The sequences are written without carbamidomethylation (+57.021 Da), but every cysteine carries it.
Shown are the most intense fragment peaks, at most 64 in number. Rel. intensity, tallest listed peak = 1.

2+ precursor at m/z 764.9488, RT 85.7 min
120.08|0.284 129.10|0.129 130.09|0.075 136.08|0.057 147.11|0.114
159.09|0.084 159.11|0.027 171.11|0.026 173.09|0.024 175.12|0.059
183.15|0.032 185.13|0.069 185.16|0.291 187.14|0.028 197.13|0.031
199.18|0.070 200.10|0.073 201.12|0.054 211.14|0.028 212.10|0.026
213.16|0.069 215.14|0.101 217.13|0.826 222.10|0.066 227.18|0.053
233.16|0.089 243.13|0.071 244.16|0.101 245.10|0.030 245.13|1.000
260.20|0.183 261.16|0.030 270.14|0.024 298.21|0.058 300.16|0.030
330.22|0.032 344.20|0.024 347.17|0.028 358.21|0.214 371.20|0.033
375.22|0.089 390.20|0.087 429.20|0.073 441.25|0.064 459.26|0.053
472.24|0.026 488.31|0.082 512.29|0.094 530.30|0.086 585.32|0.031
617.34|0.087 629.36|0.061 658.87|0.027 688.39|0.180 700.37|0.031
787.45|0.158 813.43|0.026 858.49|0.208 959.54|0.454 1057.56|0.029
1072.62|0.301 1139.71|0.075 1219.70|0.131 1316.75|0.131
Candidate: LVPFITAVAELDLK
Confidence in the match: 99%
Modified residues: none | Calculated mass: 1527.8912 Da | Mass error: -5.3 ppm | Backbone bonds with an ion: 12 of 13 | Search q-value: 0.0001 | From protein: Ras GTPase-activating protein 2 (Rasa2, P58069) | Location: 373-386 | Precursor neutral mass: 1527.883 Da | Order not fixed by the main ion series: L1-V2
Peak identities:
959.54  y9
1072.62  y10
185.16  a2
120.08  F immonium
358.21  int PFI
858.49  y8
260.20  y2
688.39  y6
787.45  y7
1316.75  y12
1219.70  y11
129.10  y1-H2O
147.11  y1
375.22  y3
617.34  y5
530.30  int PFITA
488.31  y4
130.09  y1-NH3
429.20  int AELD
213.16  b2
629.36  int PFITAV
459.26  int PFIT
300.16  int VAE
658.87  y12++
344.20  int VPF

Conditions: Taxonomy: Mus musculus. Conditions of this sample: material: male germ cells; fraction: fraction 5. The enzyme used for digestion was trypsin. Measured on Q Exactive HF (HCD).